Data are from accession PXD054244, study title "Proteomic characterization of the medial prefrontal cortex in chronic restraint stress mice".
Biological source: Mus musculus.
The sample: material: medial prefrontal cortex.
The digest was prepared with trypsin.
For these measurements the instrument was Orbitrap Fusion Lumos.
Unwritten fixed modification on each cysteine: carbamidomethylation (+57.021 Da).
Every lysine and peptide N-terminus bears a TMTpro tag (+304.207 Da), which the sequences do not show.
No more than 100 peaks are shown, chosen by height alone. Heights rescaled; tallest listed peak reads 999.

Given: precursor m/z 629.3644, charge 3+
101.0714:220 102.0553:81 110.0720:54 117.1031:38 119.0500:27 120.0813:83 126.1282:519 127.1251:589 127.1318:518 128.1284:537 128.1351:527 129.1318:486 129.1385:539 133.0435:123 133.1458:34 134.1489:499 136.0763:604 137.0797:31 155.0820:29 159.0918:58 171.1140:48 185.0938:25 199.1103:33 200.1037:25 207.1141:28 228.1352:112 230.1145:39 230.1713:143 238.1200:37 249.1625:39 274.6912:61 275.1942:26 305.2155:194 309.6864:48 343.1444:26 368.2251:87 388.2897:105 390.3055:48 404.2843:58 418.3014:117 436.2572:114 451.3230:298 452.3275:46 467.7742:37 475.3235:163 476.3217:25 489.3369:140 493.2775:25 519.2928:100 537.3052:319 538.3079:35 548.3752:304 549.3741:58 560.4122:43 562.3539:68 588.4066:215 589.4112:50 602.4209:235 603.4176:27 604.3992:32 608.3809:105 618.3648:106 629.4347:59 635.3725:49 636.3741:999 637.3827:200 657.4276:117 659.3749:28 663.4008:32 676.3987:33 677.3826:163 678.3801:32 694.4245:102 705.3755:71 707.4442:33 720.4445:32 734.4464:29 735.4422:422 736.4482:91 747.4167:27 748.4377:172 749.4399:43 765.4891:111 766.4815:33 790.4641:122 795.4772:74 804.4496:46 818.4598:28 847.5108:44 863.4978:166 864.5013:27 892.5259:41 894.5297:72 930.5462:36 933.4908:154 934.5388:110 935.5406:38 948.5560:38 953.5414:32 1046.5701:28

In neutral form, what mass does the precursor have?
1885.071 Da, obtained as 3 × (m/z − 1.00728).

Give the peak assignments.
451.3230 y1
548.3752 y2
274.6912 y2++
663.4008 y3
418.3014 b1
475.3235 b2
588.4066 b3
748.4377 b4
847.5108 b5
948.5560 b6
930.5462 b6-H2O
390.3055 a1
560.4122 a3
720.4445 a4
101.0714 immonium Q
120.0813 immonium F
133.0435 immonium C(cam)
305.2155 whole tag
126.1282 tag reporter
127.1251 tag reporter
127.1318 tag reporter
128.1284 tag reporter
128.1351 tag reporter
129.1318 tag reporter
129.1385 tag reporter
133.1458 tag reporter
134.1489 tag reporter
275.1942 y2++ M+1
452.3275 y1 M+1
549.3741 y2 M+1
589.4112 b3 M+1
749.4399 b4 M+1

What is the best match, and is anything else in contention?
LGICVTQFDPK (confident)

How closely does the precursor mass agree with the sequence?
The calculated m/z comes out at 629.3616, for an error of +4.5 ppm.

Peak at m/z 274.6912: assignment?
m/z 274.6912 is assigned as y2++, that is, the last 2 residues (PK), charge 2+.